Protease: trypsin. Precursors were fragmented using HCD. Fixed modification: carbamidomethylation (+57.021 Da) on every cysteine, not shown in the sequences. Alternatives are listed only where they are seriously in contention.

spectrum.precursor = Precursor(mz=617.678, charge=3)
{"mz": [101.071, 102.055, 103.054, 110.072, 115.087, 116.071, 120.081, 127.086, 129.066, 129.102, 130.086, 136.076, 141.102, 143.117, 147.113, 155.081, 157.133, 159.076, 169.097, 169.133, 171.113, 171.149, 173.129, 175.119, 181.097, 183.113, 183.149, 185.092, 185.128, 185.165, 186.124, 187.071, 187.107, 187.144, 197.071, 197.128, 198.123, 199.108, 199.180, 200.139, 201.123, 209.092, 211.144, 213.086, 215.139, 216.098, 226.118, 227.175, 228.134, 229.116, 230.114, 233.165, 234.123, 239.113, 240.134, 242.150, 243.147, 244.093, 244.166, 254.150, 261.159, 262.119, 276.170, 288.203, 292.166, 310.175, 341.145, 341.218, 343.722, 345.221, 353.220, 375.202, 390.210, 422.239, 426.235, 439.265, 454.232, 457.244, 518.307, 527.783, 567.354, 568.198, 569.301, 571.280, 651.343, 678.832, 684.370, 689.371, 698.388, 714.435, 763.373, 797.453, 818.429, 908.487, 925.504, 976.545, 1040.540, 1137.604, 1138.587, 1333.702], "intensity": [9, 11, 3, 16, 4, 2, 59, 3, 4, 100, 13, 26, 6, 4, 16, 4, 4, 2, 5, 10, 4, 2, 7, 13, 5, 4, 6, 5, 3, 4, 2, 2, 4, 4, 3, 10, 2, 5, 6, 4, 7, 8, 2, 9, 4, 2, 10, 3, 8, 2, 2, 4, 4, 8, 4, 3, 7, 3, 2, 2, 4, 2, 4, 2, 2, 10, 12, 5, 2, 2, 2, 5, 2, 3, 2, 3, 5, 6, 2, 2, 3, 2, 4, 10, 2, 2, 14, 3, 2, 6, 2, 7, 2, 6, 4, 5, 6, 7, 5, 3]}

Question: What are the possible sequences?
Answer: FKNKPVPDQIINFYK
Certainty: very high, 99%

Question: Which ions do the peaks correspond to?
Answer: y1 at 147.11, y2 at 310.18, y3 at 457.24, y4 at 571.28, y5 at 684.37, y6 at 797.45, y7 at 925.50, y8 at 1040.54, y9 at 1137.60, y9 2+ at 569.30, y11 at 1333.70, b2 at 276.17, b3 at 390.21, b4 at 518.31, b6 at 714.44, b9 2+ at 527.78, y1-H2O at 129.10, y1-NH3 at 130.09, y2-H2O at 292.17, b8-H2O at 908.49, b12-NH3 2+ at 689.37, PDQ internal at 341.15, IIN internal at 341.22, INF internal at 375.20, NKPV internal at 439.27, PDQI internal at 454.23, immonium Q at 101.07, immonium F at 120.08, immonium Y at 136.08

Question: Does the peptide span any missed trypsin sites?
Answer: Yes; the enzyme missed 1, after K2.

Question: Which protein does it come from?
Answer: Dedicator of cytokinesis protein 2 (DOCK2, Q92608), residues 1421 to 1435.